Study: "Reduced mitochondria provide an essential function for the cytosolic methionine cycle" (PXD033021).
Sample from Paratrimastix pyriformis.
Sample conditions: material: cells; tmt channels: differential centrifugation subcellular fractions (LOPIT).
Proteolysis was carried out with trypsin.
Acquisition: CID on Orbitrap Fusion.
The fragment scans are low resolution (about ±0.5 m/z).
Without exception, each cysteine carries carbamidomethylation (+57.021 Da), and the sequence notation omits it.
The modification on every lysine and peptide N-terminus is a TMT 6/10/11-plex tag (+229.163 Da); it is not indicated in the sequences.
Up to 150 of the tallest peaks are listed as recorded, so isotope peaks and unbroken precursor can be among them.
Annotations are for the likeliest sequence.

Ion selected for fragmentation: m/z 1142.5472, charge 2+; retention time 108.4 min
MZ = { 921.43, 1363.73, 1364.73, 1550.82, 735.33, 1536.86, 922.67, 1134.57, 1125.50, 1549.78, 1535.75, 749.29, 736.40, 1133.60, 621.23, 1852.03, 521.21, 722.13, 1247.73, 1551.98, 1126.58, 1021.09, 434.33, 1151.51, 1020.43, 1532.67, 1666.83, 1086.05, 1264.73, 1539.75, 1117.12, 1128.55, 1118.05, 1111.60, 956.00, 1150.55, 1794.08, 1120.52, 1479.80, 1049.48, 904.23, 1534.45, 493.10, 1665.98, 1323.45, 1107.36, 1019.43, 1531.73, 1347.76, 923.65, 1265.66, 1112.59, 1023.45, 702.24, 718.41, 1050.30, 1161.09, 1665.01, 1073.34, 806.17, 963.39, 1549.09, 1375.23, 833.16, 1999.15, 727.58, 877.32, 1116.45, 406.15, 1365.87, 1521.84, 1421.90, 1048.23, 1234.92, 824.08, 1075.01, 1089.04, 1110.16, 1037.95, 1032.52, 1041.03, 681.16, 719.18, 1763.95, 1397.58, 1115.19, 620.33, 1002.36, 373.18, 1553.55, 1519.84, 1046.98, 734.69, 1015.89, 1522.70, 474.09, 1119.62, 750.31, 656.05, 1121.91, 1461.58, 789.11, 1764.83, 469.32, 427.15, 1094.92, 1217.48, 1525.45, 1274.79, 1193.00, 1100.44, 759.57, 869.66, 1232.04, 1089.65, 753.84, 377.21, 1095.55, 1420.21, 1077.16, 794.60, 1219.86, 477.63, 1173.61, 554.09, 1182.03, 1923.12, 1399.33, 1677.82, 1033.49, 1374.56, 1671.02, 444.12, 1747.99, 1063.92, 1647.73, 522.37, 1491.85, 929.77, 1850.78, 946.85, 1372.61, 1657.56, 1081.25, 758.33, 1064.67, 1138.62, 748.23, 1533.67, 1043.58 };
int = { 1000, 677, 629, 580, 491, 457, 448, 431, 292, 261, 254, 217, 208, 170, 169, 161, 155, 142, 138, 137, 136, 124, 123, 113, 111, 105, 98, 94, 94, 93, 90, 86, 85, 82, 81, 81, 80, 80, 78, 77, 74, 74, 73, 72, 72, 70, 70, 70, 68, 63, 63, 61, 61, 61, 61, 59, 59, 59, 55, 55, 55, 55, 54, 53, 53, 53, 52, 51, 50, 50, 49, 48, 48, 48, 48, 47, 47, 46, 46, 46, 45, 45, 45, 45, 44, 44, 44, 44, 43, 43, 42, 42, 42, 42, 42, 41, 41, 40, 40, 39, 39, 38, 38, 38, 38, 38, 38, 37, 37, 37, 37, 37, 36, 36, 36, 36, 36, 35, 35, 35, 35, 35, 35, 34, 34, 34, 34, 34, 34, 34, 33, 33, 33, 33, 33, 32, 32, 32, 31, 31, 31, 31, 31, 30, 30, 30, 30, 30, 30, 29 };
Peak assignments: 735.33 y6, 1049.48 y9, 1150.55 y10, 1264.73 y11, 1535.75 y14, 1763.95 y16, 1850.78 y17, 434.33 b2, 521.21 b3, 749.29 b5, 1020.43 b8, 1134.57 b9, 1549.78 b13, 1794.08 b15, 621.23 y5-NH3, 718.41 y6-NH3, 1032.52 y9-NH3, 1647.73 y15-NH3, 1531.73 b13-H2O, 1532.67 b13-NH3, 921.43 y8 or b7, 1363.73 y12 or b11, 522.37 b3 13C, 736.40 y6 13C, 750.31 b5 13C, 1033.49 y9-NH3 13C, 1050.30 y9 13C, 1265.66 y11 13C, 1533.67 b13-NH3 13C, 1764.83 y16 13C
Best hit: GFSVEGDVNTQGEPFQGMR
How sure: high, 99%
PTMs: only the fixed ones; Elemental formula: C95[13C]4H151N26[15N]O33S; Monoisotopic mass: 2283.0793 Da; Protein: Nodal modulator 3 (PAPYR_3891, A0ABQ8UQM5); Location: 214-232; Taxon: Paratrimastix pyriformis; Cleavage: one end was not made by the enzyme; Order not fixed by the main ion series: G1-F2, V4-E5, G6-V8, Q11-E13, P14-F15, Q16-R19